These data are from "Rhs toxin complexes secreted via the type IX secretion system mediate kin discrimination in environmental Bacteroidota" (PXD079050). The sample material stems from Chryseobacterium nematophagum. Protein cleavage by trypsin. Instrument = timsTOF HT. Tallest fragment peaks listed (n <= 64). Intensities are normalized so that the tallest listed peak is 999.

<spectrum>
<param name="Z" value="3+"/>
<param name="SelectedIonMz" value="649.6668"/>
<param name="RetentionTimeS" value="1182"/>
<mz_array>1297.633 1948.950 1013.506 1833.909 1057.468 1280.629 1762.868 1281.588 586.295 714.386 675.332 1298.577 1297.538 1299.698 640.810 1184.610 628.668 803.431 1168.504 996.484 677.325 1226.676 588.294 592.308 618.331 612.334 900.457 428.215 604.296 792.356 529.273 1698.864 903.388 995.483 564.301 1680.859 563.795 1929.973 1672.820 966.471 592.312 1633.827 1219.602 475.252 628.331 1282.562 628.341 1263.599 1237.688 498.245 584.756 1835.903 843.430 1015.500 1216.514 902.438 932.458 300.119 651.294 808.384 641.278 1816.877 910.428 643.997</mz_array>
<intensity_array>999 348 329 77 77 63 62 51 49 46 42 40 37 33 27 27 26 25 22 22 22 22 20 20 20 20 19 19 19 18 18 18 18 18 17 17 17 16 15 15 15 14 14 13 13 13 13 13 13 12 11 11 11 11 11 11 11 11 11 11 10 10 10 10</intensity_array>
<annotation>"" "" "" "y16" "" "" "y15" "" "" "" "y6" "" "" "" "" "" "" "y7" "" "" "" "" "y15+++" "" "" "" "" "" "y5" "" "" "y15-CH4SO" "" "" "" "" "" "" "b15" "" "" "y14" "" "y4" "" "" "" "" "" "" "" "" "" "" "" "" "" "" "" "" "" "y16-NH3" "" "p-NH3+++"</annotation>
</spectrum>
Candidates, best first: {"IAEQNKM[Oxidation]LAEKAEAEQK": "fairly confident"}
PTMs: oxidation on M7
Mass error: +0.3 ppm
Share of listed intensity explained: 11%
Cleavages seen: 8 of 16
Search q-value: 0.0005
From protein: peptidylprolyl isomerase (D1632_09790, A0A3M7LFE4)
Location: 206-222
Taxon: Chryseobacterium nematophagum
Observed mass: 1945.979 Da
Residues the ladder does not order: Q4-E10, A14-E15, Q16-K17